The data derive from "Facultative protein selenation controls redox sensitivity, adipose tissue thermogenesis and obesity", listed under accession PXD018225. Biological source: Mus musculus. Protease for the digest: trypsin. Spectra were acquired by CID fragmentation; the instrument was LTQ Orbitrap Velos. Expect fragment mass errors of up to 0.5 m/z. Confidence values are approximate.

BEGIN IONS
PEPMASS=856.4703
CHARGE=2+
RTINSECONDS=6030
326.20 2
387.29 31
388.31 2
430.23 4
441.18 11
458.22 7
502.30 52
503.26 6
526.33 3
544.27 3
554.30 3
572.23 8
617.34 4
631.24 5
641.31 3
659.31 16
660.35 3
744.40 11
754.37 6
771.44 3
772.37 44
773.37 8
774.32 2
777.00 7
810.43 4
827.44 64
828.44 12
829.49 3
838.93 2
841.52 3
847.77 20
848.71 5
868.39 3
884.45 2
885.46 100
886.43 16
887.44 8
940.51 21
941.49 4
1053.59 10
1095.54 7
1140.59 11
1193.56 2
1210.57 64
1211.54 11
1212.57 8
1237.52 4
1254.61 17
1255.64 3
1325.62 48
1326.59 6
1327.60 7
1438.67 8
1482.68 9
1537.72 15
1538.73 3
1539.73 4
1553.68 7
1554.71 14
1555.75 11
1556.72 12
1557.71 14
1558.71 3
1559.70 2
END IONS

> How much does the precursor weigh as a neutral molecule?
The calculation (m/z − 1.00728) × 2 returns 1710.926 Da.

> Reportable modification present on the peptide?
Yes. Modification(s): a TMT 6/10/11-plex tag on the N-terminus and N-ethylmaleimide on C1.

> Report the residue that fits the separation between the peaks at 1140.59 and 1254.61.
Between the peaks lies a gap of 114.02, matching asparagine (N), for which the residue mass is 114.04.

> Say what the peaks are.
y(3)+ +IVR at 387.29 | y(4)+ +D at 502.30 | y(5)+ +D at 617.34 | y(7)+ +PL at 827.44 | y(8)+ +L at 940.51 | y(9)+ +L at 1053.59 | y(10)+ +S at 1140.59 | y(11)+ +N at 1254.61 | b(1)+ +[+229.1629]-C[+125.0477] at 458.22 | b(2)+ +N at 572.23 | b(3)+ +S at 659.31 | b(4)+ +L at 772.37 | b(5)+ +L at 885.46 | b(7)+ +PL at 1095.54 | b(8)+ +D at 1210.57 | b(9)+ +D at 1325.62 | b(10)+ +I at 1438.67 | b(11)+ +V at 1537.72 | y(7)-NH3+ at 810.43 | b(2)-H2O+ at 554.30 | b(3)-H2O+ at 641.31 | b(4)-H2O+ at 754.37 | b(5)-NH3+ at 868.39 | b(8)-NH3+ at 1193.56 | a(1)+ at 430.23 | a(2)+ at 544.27 | a(3)+ at 631.24 | a(4)+ at 744.40 | y(3)+ isotope at 388.31 | y(4)+ isotope at 503.26 | b(3)+ isotope at 660.35 | b(4)+ isotope at 773.37 | y(7)+ isotope at 828.44 | b(5)+ isotope at 886.43 | y(8)+ isotope at 941.49 | b(8)+ isotope at 1211.54 | y(11)+ isotope at 1255.64 | b(9)+ isotope at 1326.59 | b(11)+ isotope at 1538.73

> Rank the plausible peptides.
[+229.1629]-C[+125.0477]NSLLPLDDIVR
Estimated confidence: 99%

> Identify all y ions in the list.
y3, y4, y5, y7, y8, y9, y10 and y11.